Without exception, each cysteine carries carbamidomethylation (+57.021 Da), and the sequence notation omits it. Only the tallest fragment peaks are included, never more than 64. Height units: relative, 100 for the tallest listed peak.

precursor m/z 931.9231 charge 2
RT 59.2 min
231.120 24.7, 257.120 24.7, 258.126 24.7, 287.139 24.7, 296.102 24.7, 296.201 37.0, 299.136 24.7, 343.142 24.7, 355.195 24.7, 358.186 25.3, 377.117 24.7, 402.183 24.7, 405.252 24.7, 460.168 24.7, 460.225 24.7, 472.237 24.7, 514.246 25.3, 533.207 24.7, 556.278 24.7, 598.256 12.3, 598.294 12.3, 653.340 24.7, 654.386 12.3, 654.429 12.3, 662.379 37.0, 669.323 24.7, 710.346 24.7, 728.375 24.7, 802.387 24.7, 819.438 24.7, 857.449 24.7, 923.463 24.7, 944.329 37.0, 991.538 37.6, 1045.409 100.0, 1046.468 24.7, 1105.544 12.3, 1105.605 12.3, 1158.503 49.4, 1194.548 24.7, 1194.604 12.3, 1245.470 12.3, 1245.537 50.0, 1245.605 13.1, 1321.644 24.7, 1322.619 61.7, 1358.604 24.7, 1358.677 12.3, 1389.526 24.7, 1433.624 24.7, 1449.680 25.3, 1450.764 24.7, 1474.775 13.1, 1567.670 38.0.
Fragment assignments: 598.256 (y(4)), 1045.409 (y(8)), 1158.503 (y(9)), 1245.537 (y(10)), 1358.604 (y(11)), 257.120 (b(3)), 1194.548 (b(11))
Proposed peptide: GQAFTLSITCDAQCYK [fairly confident]
Elemental formula: C79H123N21O27S2
Calculated monoisotopic mass: 1861.8339 Da
Backbone bonds with an ion: 7 of 15
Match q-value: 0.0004

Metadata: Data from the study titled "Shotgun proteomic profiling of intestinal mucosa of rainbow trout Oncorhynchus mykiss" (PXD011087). Derived from Oncorhynchus mykiss. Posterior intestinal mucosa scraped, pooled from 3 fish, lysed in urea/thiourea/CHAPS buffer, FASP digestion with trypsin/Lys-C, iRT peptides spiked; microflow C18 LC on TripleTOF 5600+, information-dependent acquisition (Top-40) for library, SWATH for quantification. The sample: material: posterior intestinal mucosa; treatment: mock exposure (sterile tryptic soya broth); time: 3 days post exposure; extract: FASP tryptic digest. The sample was digested using trypsin. Instrument used: TripleTOF 5600.